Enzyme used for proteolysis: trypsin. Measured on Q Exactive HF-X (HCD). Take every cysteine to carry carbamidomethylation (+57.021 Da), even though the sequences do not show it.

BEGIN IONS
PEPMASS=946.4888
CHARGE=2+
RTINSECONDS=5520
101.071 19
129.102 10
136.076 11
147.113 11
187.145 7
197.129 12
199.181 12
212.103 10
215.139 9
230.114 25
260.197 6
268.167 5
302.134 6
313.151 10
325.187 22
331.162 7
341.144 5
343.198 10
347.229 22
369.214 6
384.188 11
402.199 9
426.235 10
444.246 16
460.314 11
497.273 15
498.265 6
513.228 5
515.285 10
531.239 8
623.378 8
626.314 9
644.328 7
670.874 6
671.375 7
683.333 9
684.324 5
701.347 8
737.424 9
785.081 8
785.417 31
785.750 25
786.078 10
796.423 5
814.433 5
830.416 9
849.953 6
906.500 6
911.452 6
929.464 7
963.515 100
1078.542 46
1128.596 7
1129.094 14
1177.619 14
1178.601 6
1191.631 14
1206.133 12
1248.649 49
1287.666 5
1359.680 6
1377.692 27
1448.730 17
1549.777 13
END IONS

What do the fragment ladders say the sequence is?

Neutral mass 1890.963 Da (precursor m/z 946.4888, 2+).

From the C-terminus, the y series, with water plus one proton (19.018) as its origin:
y1 147.113: +128.095 = K
y2 260.197: +113.084 = L/I
y3 347.229: +87.032 = S
y4 460.314: +113.085 = L/I
y5 623.378: +163.064 = Y
y6 737.424: +114.046 = N
y8 963.515: +226.091 = possibly E + P (order not shown)
y9 1078.542: +115.027 = D
y10 1191.631: +113.089 = L/I
y11 1248.649: +57.018 = G
y12 1377.692: +129.043 = E
y13 1448.730: +71.038 = A
y14 1549.777: +101.047 = T
From the final y ion to the full peptide (MH+): 342.19 = possibly R + W (order not shown)

b ladder from the N-terminus, baseline proton = 1.007:
b2 215.139: +214.132 = possibly L/I + T (order not shown)
b3 343.198: +128.059 = Q
b4 444.246: +101.048 = T
b5 515.285: +71.039 = A
b6 644.328: +129.043 = E
b7 701.347: +57.019 = G
b8 814.433: +113.086 = L/I
b9 929.464: +115.031 = D

What the steps support is {214.132}QTAEGLD{226.091}NYLSLK; they leave the rest open. Read L as L or I.

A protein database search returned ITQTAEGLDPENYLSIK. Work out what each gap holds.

- IT: calculated 214.132, observed 214.132
- PE: calculated 226.095, observed 226.091
Calculated mass 1890.957 Da; observed 1890.963 Da.

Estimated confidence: almost certain, 99%
Annotation: 147.113 -> y1; 260.197 -> y2; 347.229 -> y3; 460.314 -> y4; 623.378 -> y5; 737.424 -> y6; 963.515 -> y8; 1078.542 -> y9; 1191.631 -> y10; 1248.649 -> y11; 1377.692 -> y12; 1448.730 -> y13; 1549.777 -> y14; 215.139 -> b2; 343.198 -> b3; 444.246 -> b4; 515.285 -> b5; 644.328 -> b6; 701.347 -> b7; 814.433 -> b8; 929.464 -> b9; 129.102 -> y1-H2O; 1359.680 -> y12-H2O; 830.416 -> y15-H2O(2+); 197.129 -> b2-H2O; 325.187 -> b3-H2O; 426.235 -> b4-H2O; 497.273 -> b5-H2O; 626.314 -> b6-H2O; 683.333 -> b7-H2O; 684.324 -> b7-NH3; 796.423 -> b8-H2O; 911.452 -> b9-H2O; 187.145 -> a2; 212.103 -> internal TQ-H2O; 230.114 -> internal TQ; 302.134 -> internal TAE; 313.151 -> internal TQT-H2O; 331.162 -> internal TQT; 341.144 -> internal PEN; 402.199 -> internal TQTA; 101.071 -> imm Q; 136.076 -> imm Y